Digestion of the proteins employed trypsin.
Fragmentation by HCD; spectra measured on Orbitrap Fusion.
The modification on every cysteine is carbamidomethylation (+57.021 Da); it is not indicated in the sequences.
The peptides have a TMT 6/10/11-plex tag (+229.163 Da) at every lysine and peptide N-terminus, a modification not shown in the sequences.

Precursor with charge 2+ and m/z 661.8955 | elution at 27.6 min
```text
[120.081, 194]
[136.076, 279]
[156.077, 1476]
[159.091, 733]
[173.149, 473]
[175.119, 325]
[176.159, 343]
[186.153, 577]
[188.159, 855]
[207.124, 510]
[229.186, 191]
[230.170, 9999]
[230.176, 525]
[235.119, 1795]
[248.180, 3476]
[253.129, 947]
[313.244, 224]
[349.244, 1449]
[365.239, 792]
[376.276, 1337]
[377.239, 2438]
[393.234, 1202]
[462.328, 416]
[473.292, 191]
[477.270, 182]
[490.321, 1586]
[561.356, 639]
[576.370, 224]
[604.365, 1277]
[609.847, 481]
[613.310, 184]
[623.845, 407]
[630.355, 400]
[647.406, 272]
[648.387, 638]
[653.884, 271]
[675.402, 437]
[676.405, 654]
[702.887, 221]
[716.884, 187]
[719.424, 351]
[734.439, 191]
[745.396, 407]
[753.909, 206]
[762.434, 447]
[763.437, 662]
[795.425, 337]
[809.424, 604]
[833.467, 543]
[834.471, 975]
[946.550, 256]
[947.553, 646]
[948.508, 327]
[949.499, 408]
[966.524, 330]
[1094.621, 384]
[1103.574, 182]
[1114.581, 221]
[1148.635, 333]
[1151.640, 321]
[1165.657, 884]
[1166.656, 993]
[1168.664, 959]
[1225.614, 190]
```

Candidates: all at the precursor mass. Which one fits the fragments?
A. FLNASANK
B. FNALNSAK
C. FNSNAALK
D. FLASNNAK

Choose A, FLNASANK.

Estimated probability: 0.99
Identified fragments:
- imm F, 120.081
- whole tag, 230.170
- a1+, 349.244
- y1+, 376.276
- b1+, 377.239
- a2+, 462.328
- y2-NH3+, 473.292
- b2+, 490.321
- y3+, 561.356
- a3+, 576.370
- b3+, 604.365
- a4+, 647.406
- y4+, 648.387
- b4+, 675.402
- y5+, 719.424
- a5+, 734.439
- b5+, 762.434
- b6+, 833.467
- y7+, 946.550